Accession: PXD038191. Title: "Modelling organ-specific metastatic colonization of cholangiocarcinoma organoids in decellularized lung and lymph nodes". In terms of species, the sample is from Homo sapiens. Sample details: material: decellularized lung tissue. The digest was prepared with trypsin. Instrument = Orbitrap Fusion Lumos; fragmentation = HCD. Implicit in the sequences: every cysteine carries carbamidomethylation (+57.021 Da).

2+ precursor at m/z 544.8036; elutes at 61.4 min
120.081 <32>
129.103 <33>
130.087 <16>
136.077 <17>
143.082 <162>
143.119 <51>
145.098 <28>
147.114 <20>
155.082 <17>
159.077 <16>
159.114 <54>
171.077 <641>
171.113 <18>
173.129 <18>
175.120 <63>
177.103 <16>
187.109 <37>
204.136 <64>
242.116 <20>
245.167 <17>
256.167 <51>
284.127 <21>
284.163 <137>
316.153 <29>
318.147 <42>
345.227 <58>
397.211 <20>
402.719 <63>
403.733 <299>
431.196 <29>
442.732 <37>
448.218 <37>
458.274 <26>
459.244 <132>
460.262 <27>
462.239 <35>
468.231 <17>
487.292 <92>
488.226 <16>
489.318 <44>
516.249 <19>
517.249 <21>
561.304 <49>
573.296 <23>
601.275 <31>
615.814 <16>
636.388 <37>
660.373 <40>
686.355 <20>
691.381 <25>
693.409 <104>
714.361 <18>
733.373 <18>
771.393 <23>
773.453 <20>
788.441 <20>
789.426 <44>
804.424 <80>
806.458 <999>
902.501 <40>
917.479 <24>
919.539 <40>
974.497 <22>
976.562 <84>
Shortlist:
* SVELVLGESR (confidence 90%)
Elemental formula: C46H81N13O17; Explained intensity: 9%; Bond coverage: 6 of 9; Observed mass: 1087.593 Da; Order taken from the database: S1-V2, G7-S9
Identified fragments: 175.120 y1, 448.218 y4, 561.304 y5, 660.373 y6, 773.453 y7, 902.501 y8, 187.109 b2, 316.153 b3, 431.196 y4-NH3, 159.114 a2